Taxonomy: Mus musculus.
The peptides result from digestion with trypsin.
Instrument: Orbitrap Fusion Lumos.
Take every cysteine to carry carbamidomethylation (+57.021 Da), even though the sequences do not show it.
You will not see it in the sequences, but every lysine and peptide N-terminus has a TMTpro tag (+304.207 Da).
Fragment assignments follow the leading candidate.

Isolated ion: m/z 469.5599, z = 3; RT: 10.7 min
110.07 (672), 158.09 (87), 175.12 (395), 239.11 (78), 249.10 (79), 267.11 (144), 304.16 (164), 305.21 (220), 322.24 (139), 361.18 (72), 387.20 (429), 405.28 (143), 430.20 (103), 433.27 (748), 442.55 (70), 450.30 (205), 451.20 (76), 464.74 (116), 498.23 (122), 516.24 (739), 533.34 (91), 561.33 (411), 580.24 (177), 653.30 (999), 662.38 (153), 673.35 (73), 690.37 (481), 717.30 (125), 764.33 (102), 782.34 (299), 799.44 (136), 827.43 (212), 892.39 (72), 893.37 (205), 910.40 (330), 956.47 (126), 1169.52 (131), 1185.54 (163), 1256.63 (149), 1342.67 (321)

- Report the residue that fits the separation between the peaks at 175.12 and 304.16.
  The residue matching the gap of 129.04 is glutamate (E), residue mass 129.04.

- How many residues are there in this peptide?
  8 amino acid residues.

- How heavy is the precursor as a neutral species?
  1405.658 Da, calculated as (m/z − 1.00728) × 3.

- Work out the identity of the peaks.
  175.12 (y1+ +R) | 304.16 (y2+ +E) | 451.20 (y3+ +M(ox)) | 580.24 (y4+ +E) | 717.30 (y5+ +H) | 433.27 (b1+ +Q) | 561.33 (b2+ +Q) | 690.37 (b3+ +E) | 827.43 (b4+ +H) | 956.47 (b5+ +E) | 158.09 (y1-NH3+) | 387.20 (y3-CH4SO+) | 516.24 (y4-CH4SO+) | 653.30 (y5-CH4SO+) | 782.34 (y6-CH4SO+) | 910.40 (y7-CH4SO+) | 673.35 (b3-NH3+) | 405.28 (a1+) | 533.34 (a2+) | 662.38 (a3+) | 799.44 (a4+) | 239.11 (int EH-CO) | 249.10 (int EH-H2O) | 267.11 (int EH) | 110.07 (immonium H) | 305.21 (tag ion)

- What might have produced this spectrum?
  QQEHEM(ox)ER
Assignment confidence: confident, 99%

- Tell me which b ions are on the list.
  b1, b2, b3, b4 and b5.

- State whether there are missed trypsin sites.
  None were missed.